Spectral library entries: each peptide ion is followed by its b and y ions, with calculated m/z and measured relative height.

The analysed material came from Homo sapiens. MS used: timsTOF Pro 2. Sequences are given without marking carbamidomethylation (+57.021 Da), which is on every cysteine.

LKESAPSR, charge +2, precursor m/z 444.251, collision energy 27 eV
```text
- 517.27(1000) y5+
- 646.32(734) y6+
- 371.23(351) b3+
- 713.38(302) b7+
- 242.19(235) b2+
- 774.41(168) y7+
- 430.24(166) y4+
- 359.20(144) y3+
```

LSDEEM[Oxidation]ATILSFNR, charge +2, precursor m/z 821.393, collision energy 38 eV
```text
- 523.26(1000) y4+
- 850.48(704) y7+
- 721.27(687) b6+
- 1467.67(633) b13+
- 636.35(521) y5+
- 436.23(509) y3+
- 1197.59(497) y10+
- 921.52(485) y8+
- 1068.55(473) y9+
- 445.19(379) b4+
- 749.43(243) y6+
- 1528.69(154) y13+
```

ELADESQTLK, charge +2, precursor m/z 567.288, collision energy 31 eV
```text
- 260.20(1000) y2+
- 705.38(852) y6+
- 820.40(734) y7+
- 576.34(722) y5+
- 891.44(716) y8+
- 429.20(609) b4+
- 361.24(527) y3+
- 1004.53(509) y9+
```

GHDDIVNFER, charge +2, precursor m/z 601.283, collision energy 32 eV
```text
- 565.27(1000) y4+
- 425.14(758) b4+
- 538.23(582) b5+
- 664.34(516) y5+
- 1007.48(399) y8+
```

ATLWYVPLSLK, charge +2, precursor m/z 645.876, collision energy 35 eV
```text
- 557.37(1000) y5+
- 656.43(948) y6+
- 819.50(603) y7+
- 472.26(430) b4+
- 347.23(426) y3+
- 1005.58(422) y8+
- 1219.71(402) y10+
- 286.18(337) b3+
- 1118.66(309) y9+
```

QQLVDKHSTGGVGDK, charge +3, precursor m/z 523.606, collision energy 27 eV
```text
- 429.21(1000) y9++
- 600.30(676) y12++
- 519.27(585) b9++
- 720.35(581) y8+
- 550.77(506) y11++
- 656.85(494) y13++
- 857.41(316) y9+
- 1100.53(316) y11+
- 532.27(229) y6+
```

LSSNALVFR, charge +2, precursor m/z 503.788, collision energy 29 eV
```text
- 421.26(1000) y3+
- 893.48(841) y8+
- 719.42(762) y6+
- 534.34(567) y4+
- 605.38(500) y5+
- 806.45(463) y7+
- 473.24(415) b5+
```